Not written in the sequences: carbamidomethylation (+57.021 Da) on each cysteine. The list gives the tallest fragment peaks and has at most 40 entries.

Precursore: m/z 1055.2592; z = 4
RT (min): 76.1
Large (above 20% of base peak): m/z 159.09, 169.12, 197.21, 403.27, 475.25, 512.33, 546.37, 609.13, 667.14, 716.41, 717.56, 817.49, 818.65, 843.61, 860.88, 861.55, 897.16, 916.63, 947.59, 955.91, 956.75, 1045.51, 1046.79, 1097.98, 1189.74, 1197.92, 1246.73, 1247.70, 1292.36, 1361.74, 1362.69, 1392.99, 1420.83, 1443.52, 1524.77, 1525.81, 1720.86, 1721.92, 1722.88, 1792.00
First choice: no confident match

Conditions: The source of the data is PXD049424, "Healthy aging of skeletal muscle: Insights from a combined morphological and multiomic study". The sample comes from Homo sapiens. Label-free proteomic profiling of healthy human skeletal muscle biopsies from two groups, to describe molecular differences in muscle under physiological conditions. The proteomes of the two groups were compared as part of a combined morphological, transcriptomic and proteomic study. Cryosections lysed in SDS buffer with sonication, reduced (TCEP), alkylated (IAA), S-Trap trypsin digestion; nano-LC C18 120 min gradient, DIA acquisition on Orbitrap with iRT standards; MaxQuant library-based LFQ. The peptides come from proteins digested with trypsin. The mass spectrometer used was Orbitrap Fusion Lumos, with HCD as the fragmentation method. Low-resolution MS/MS; allow 0.5 m/z on fragment masses.